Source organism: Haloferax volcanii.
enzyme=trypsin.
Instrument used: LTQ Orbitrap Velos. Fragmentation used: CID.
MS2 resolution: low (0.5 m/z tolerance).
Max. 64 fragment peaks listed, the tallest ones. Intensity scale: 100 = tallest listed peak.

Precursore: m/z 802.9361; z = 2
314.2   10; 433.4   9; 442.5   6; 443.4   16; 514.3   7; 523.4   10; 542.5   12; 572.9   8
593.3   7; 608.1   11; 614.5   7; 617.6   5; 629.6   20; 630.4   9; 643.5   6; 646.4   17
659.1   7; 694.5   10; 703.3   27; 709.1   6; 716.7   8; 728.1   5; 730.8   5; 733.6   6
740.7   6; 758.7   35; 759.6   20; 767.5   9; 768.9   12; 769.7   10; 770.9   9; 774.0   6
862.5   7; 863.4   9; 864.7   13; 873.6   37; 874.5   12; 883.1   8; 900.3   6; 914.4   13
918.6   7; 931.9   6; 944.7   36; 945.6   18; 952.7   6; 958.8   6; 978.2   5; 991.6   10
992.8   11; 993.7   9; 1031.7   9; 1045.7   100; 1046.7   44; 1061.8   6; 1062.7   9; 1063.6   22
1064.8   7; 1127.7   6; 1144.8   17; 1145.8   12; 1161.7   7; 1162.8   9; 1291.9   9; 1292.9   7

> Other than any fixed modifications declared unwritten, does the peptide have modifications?
Modifications to report: none.

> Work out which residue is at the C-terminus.
It is arginine (R).

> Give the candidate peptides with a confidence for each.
{"SILFVTADEPSKAAR": "99%"}

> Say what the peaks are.
y(6)	629.6
y(7)	758.7
y(8)	873.6
y(9)	944.7
y(10)	1045.7
y(10)++	523.4
y(11)	1144.8
y(12)	1291.9
y(12)++	646.4
y(13)++	703.3
b(3)	314.2
y(7)-H2O	740.7
y(11)-NH3	1127.7
b(4)-H2O	443.4
b(5)-H2O	542.5
b(6)-H2O	643.5
a(4)	433.4
y(6) 13C	630.4
y(7) 13C	759.6
y(8) 13C	874.5
y(9) 13C	945.6
y(10) 13C	1046.7
y(11) 13C	1145.8
y(12) 13C	1292.9

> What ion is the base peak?
The ion y(10) accounts for m/z 1045.7: the last 10 residues (TADEPSKAAR), charge 1+.

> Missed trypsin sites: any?
The sequence shows 1: after K12.

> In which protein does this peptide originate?
Large ribosomal subunit protein uL4 (rpl4, A0A8T5C0P7), residues 193 to 207; it is shared, with other genes numbering 1.